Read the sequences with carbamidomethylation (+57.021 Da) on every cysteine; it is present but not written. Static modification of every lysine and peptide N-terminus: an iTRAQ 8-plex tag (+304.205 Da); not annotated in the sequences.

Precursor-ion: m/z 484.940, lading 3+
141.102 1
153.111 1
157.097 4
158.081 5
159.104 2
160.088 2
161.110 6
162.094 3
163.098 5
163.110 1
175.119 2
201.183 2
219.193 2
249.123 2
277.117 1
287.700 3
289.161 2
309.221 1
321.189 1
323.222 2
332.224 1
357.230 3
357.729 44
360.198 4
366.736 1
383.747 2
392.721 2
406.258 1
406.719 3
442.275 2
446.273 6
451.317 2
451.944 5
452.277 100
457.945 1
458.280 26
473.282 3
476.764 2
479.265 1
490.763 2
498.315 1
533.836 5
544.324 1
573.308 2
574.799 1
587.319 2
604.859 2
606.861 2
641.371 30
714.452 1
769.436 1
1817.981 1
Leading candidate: IRAS[Phospho]PALAGGR - high, 99%
Calculated monoisotopic mass: 1451.7917 Da; Intensity explained: 67%; Bonds covered: 8 of 10; Precursor neutral mass: 1451.798 Da; Stretches of unproven order: I1-R2
Identified fragments: {"y1": 175.119, "y3": 289.161, "y4": 360.198, "y5": 473.282, "y6": 544.324, "y7": 641.371, "y7++": 321.189, "b2++": 287.700, "b3++": 323.222, "b4++": 406.719, "b6++": 490.763, "b4-H3PO4": 714.452, "b4-H3PO4++": 357.729, "b5-H3PO4++": 406.258, "b7-H3PO4++": 498.315, "b8-H3PO4++": 533.836, "precursor-H3PO4+++": 452.277, "precursor-NH3+++": 479.265}

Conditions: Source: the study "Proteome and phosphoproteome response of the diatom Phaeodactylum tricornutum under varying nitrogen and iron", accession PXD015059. The sample under study is from Phaeodactylum tricornutum. Sample details: material: cells; fraction: fraction 4. MS/MS acquired on LTQ Orbitrap Velos.